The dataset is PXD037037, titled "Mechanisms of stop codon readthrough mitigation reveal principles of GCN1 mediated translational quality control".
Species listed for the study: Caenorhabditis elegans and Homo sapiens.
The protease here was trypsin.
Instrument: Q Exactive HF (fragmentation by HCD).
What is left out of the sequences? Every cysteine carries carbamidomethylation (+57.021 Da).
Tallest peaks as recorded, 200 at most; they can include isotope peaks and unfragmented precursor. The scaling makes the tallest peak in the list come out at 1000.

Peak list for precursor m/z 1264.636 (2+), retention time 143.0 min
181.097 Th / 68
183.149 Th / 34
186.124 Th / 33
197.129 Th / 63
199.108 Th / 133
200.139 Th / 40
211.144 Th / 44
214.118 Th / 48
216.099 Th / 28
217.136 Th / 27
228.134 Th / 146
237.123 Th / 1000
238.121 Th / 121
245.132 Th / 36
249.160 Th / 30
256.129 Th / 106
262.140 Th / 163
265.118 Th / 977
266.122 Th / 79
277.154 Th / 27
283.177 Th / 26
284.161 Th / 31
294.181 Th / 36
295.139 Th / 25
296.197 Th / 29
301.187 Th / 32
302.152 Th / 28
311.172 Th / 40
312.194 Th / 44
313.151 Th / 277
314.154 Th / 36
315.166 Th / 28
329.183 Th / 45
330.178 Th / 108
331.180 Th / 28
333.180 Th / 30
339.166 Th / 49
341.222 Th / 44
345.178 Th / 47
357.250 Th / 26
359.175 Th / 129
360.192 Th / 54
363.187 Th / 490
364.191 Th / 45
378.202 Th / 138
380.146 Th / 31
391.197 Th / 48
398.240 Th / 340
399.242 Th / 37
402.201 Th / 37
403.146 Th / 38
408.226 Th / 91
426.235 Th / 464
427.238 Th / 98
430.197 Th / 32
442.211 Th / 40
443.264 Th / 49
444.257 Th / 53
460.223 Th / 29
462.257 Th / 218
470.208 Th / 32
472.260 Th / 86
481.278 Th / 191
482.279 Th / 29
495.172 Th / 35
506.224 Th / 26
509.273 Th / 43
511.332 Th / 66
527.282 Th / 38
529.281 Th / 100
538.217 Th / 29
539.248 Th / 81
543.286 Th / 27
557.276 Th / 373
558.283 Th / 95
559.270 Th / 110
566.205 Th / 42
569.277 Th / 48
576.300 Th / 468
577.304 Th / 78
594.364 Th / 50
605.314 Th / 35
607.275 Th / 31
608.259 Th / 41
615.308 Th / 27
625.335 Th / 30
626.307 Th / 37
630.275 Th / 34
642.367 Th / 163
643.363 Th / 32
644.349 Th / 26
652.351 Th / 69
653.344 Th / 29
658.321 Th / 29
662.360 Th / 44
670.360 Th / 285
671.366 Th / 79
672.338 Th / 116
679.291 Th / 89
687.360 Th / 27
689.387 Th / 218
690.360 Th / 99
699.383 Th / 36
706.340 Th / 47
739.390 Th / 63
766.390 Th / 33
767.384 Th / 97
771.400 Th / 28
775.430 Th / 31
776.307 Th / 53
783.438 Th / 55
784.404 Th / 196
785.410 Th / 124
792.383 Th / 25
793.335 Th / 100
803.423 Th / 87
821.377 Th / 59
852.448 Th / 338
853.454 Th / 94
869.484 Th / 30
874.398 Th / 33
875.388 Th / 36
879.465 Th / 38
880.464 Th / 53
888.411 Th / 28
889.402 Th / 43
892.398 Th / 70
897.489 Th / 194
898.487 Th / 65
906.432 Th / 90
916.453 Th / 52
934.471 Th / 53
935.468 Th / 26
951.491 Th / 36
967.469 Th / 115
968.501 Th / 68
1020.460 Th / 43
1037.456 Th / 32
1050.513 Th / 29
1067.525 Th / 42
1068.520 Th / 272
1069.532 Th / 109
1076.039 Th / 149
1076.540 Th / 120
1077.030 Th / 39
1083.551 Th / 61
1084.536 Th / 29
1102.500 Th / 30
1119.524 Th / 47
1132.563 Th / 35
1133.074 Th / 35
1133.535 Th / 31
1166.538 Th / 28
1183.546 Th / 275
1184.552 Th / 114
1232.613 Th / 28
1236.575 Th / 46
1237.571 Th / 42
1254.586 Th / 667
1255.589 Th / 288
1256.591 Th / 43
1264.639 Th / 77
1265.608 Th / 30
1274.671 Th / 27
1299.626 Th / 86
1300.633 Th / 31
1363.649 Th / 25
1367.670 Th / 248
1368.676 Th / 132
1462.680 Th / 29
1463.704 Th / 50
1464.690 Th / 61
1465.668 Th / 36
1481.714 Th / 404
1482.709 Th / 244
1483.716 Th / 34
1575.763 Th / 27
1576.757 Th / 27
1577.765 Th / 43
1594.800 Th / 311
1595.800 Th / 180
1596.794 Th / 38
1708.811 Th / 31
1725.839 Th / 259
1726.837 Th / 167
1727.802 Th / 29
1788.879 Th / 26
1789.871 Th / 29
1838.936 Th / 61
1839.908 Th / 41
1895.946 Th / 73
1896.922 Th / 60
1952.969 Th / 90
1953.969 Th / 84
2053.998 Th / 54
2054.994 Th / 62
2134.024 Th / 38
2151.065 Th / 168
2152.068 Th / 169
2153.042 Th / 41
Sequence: TYLPTGGLMLNIADTDYLNVTDK
Reliability: firm
Elemental formula: C112H178N26O38S | Cleavages seen: 20 of 22 | From protein: Mitochondrial prohibitin complex protein 2 (phb-2, P50093) | Protein positions: 270-292 | Organism: Caenorhabditis elegans | Neutral mass: 2527.257 Da
Ion assignments: 262.140 -> y2 +DK, 363.187 -> y3 +T, 462.257 -> y4 +V, 689.387 -> y6 +LN, 852.448 -> y7 +Y, 967.469 -> y8 +D, 1068.520 -> y9 +T, 1183.546 -> y10 +D, 1254.586 -> y11 +A, 1367.670 -> y12 +I, 1481.714 -> y13 +N, 1594.800 -> y14 +L, 1725.839 -> y15 +M, 1838.936 -> y16 +L, 1895.946 -> y17 +G, 2053.998 -> y19 +TG, 2151.065 -> y20 +P, 1076.039 -> y20 2+, 265.118 -> b2 +TY, 378.202 -> b3 +L, 576.300 -> b5 +PT, 803.423 -> b8 +GGL, 934.471 -> b9 +M, 1274.671 -> b12 +LNI, 1952.969 -> b18, 345.178 -> y3-H2O, 559.270 -> y5-NH3, 1050.513 -> y9-H2O, 1236.575 -> y11-H2O, 1463.704 -> y13-H2O, 1464.690 -> y13-NH3, 1577.765 -> y14-NH3, 1708.811 -> y15-NH3, 2134.024 -> y20-NH3, 1067.525 -> y20-NH3 2+, 360.192 -> b3-H2O, 615.308 -> b6-H2O, 672.338 -> b7-H2O, 916.453 -> b9-H2O, 237.123 -> a2, 1264.639 -> parent 2+, 181.097 -> int PT-H2O, 183.149 -> int LP-CO, 186.124 -> int NV-CO, 199.108 -> int PT, 200.139 -> int LN-CO, 211.144 -> int LP, 214.118 -> int NV, 216.099 -> int TGG, 217.136 -> int LM-CO, 228.134 -> int LN, 245.132 -> int LM, 249.160 -> int YL-CO, 256.129 -> int PTG, 277.154 -> int YL, 294.181 -> int LPT-H2O, 302.152 -> int GLM, 312.194 -> int LPT, 313.151 -> int PTGG, 315.166 -> int NVT, 329.183 -> int TGGL, 341.222 -> int LNI, 359.175 -> int MLN, 380.146 -> int TDY, 391.197 -> int YLN, 403.146 -> int ADTD, 426.235 -> int PTGGL, 430.197 -> int NVTD, 472.260 -> int LMLN, 495.172 -> int DTDY, 506.224 -> int DYLN, 557.276 -> int PTGGLM, 266.122 -> b2 iso1, 314.154 -> int PTGG iso1, 364.191 -> y3 iso1, 427.238 -> int PTGGL iso1, 558.283 -> int PTGGLM iso1, 577.304 -> b5 iso1, 853.454 -> y7 iso1, 935.468 -> b9 iso1, 1069.532 -> y9 iso1, 1076.540 -> y20 2+ iso1, 1184.552 -> y10 iso1, 1237.571 -> y11-H2O iso1, 1255.589 -> y11 iso1, 1256.591 -> y11 iso2, 1368.676 -> y12 iso1, 1482.709 -> y13 iso1, 1483.716 -> y13 iso2, 1595.800 -> y14 iso1, 1596.794 -> y14 iso2, 1726.837 -> y15 iso1, 1953.969 -> b18 iso1, 2054.994 -> y19 iso1, 2152.068 -> y20 iso1